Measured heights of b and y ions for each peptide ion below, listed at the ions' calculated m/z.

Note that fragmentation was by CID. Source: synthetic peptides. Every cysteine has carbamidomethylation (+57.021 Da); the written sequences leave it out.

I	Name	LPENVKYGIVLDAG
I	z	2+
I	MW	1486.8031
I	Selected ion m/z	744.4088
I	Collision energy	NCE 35
1341.74	1% <b12>;
1277.67	5% <y12>;
1226.71	12% <b11>;
1148.63	6% <y11>;
1113.63	28% <b10>;
1034.59	5% <y10>;
1014.56	20% <b9>;
935.52	21% <y9>;
901.48	5% <b8>;
844.46	5% <b7>;
807.42	5% <y8>;
706.89	37% <b13++>;
687.87	21% <y13++>;
681.39	8% <b6>;
671.37	100% <b12++>;
644.36	2% <y7>;
639.34	4% <y12++>;
613.86	12% <b11++>;
587.34	2% <y6>;
557.32	7% <b10++>;
553.30	30% <b5>;
474.26	6% <y5>;
454.23	3% <b4>;
375.19	4% <y4>;
340.19	2% <b3>;
262.10	2% <y3>

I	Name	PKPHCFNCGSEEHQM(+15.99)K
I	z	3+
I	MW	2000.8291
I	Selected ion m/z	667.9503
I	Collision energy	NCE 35
961.40	2% <y8>;
928.37	3% <b15++>;
904.38	1% <y7>;
888.85	100% <y14++>;
881.41	7% <b7>;
854.85	4% <b14++>;
840.32	5% <y13++>;
817.35	2% <y6>;
790.82	4% <b13++>;
771.79	6% <y12++>;
722.29	3% <b12++>;
691.78	1% <y11++>;
688.31	2% <y5>;
657.77	2% <b11++>;
618.24	2% <y10++>;
593.25	25% <b10++>;
561.22	2% <y9++>;
559.27	3% <y4>;
549.73	2% <b9++>;
521.22	3% <b8++>;
226.15	6% <b2>

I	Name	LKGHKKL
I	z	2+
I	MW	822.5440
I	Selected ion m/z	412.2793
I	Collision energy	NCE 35
710.47	11% <y6>;
692.46	6% <b6>;
582.37	97% <y5>;
564.36	24% <b5>;
525.35	7% <y4>;
436.27	9% <b4>;
388.29	10% <y3>;
355.74	75% <y6++>;
346.73	100% <b6++>;
299.21	4% <b3>;
291.69	2% <y5++>;
260.20	19% <y2>;
242.19	24% <b2>;
132.10	1% <y1>

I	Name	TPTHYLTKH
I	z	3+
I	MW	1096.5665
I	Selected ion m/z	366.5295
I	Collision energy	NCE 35
814.41	17% <b7>;
713.36	7% <b6>;
661.37	4% <y5>;
600.28	3% <b5>;
498.30	100% <y4>;
471.76	57% <b8++>;
450.24	59% <y7++>;
437.21	33% <b4>;
407.71	5% <b7++>;
399.72	11% <y6++>;
385.22	20% <y3>;
357.18	17% <b6++>;
331.19	28% <y5++>;
300.64	7% <b5++>;
284.17	4% <y2>;
249.66	4% <y4++>;
219.11	4% <b4++>;
199.11	12% <b2>;
193.11	3% <y3++>;
156.08	59% <y1>;
142.59	3% <y2++>

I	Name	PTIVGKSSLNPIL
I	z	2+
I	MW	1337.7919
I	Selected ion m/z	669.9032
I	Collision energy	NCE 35
1207.70	4% <b12>;
1140.70	7% <y11>;
1094.62	5% <b11>;
1027.61	11% <y10>;
997.57	45% <b10>;
928.55	19% <y9>;
883.52	12% <b9>;
871.52	5% <y8>;
770.44	4% <b8>;
743.43	6% <y7>;
683.41	4% <b7>;
656.40	9% <y6>;
621.38	6% <y12++>;
604.36	100% <b12++>;
596.38	24% <b6>;
570.85	9% <y11++>;
569.37	14% <y5>;
547.81	38% <b11++>;
514.31	4% <y10++>;
499.29	7% <b10++>;
468.28	5% <b5>;
456.28	9% <y4>;
442.27	3% <b9++>;
411.26	9% <b4>;
385.72	1% <b8++>;
342.24	21% <y3>;
312.19	5% <b3>;
298.69	2% <b6++>;
245.19	3% <y2>

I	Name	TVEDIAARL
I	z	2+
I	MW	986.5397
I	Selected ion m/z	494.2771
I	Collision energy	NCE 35
856.45	12% <b8>;
787.43	100% <y7>;
700.35	6% <b7>;
658.39	27% <y6>;
629.31	12% <b6>;
558.28	24% <b5>;
543.36	10% <y5>;
445.19	15% <b4>;
443.75	8% <y8++>;
430.28	43% <y4>;
428.73	72% <b8++>;
394.22	7% <y7++>;
359.24	19% <y3>;
330.17	8% <b3>;
288.20	12% <y2>;
215.64	1% <y4++>;
201.12	26% <b2>

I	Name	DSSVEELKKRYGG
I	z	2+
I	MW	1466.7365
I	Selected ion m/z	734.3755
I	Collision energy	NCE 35
1178.65	2% <y10>;
1172.63	2% <b10>;
1079.58	18% <y9>;
1016.53	7% <b9>;
950.54	19% <y8>;
821.50	18% <y7>;
760.34	4% <b7>;
708.42	26% <y6>;
696.86	10% <b12++>;
676.86	100% <y12++>;
668.35	13% <b11++>;
647.25	7% <b6>;
633.35	20% <y11++>;
589.83	10% <y10++>;
586.82	10% <b10++>;
580.32	34% <y5>;
540.30	9% <y9++>;
518.21	2% <b5>;
475.77	2% <y8++>;
452.23	19% <y4>;
444.72	2% <b8++>;
411.25	2% <y7++>;
296.12	1% <y3>

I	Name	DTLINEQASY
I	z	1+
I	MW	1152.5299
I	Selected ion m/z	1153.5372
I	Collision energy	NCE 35
1038.51	3% <y9>;
972.46	97% <b9>;
937.46	31% <y8>;
885.43	100% <b8>;
824.38	17% <y7>;
814.39	29% <b7>;
711.29	26% <y6>;
686.34	23% <b6>;
597.25	5% <y5>;
557.29	4% <b5>;
468.21	9% <y4>;
443.25	12% <b4>

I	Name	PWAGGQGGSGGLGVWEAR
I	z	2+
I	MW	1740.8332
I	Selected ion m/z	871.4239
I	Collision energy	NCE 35
1567.73	5% <b17>;
1496.69	15% <b16>;
1458.71	71% <y16>;
1387.67	55% <y15>;
1367.65	7% <b15>;
1330.65	22% <y14>;
1273.63	17% <y13>;
1181.57	24% <b14>;
1145.57	100% <y12>;
1088.55	31% <y11>;
1082.50	3% <b13>;
1031.53	23% <y10>;
1025.48	12% <b12>;
944.49	35% <y9>;
912.40	3% <b11>;
887.47	17% <y8>;
855.37	3% <b10>;
830.45	12% <y7>;
822.90	23% <y17++>;
798.35	8% <b9>;
729.86	14% <y16++>;
717.37	51% <y6>;
711.32	2% <b8>;
694.34	7% <y15++>;
660.35	8% <y5>;
654.30	4% <b7>;
637.32	4% <y13++>;
597.28	18% <b6>;
561.28	59% <y4>;
544.78	2% <y11++>;
469.22	5% <b5>;
412.20	6% <b4>;
375.20	11% <y3>;
355.18	14% <b3>;
284.14	23% <b2>;
246.16	3% <y2>

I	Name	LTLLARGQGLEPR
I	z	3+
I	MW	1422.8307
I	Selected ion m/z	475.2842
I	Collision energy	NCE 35
655.88	11% <y12++>;
605.36	100% <y11++>;
576.84	4% <b11++>;
571.32	2% <y5>;
548.81	22% <y10++>;
512.34	2% <b5>;
492.27	30% <y9++>;
456.75	5% <y8++>;
441.31	5% <b4>;
427.27	2% <b8++>;
328.22	2% <b3>;
272.17	6% <y2>;
215.14	10% <b2>